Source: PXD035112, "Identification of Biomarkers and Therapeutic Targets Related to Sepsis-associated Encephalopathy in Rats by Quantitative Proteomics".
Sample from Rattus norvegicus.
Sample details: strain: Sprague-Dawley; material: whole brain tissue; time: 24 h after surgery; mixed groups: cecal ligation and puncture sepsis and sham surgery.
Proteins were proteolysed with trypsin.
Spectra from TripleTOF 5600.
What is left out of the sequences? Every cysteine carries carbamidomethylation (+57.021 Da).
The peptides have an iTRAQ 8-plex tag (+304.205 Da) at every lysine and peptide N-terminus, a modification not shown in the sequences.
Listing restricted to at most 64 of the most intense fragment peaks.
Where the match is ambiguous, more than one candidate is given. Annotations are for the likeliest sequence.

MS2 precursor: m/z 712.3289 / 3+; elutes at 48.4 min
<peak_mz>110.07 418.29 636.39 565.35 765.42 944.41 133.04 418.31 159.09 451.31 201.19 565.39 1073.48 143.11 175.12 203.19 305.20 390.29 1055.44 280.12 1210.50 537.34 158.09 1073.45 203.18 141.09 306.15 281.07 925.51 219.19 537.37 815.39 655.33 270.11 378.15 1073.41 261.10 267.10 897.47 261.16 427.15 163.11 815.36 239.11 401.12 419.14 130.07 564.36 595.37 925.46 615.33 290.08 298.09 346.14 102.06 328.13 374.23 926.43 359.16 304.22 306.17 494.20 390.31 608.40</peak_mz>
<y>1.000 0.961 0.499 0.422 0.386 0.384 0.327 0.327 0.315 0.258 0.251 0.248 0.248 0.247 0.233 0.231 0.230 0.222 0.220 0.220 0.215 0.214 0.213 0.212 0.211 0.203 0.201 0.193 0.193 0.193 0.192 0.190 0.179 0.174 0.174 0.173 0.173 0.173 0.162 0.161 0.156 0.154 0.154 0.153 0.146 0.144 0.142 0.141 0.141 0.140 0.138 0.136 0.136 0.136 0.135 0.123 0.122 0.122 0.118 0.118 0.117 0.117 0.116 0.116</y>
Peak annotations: 175.12: y1 | 655.33: y4 | 815.36: y5 | 944.41: y6 | 1073.45: y7 | 1210.50: y8 | 418.29: b1 | 565.35: b2 | 636.39: b3 | 925.46: b5 | 158.09: y1-NH3 | 1055.44: y7-H2O | 537.37: a2 | 608.40: a3 | 897.47: a5 | 102.06: Imm-E | 110.07: Imm-H | 159.09: Imm-W
Shortlist:
1. LFAECHEECFWFR | 99%
Molecular formula: C91[13C]7H135N24[15N]O25S2 | Explained intensity: 40% | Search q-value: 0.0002 | Protein match: OCIA domain-containing protein 1 (Ociad1, Q5XIG4) | Protein's organism: Rattus norvegicus | Precursor neutral mass: 2133.965 Da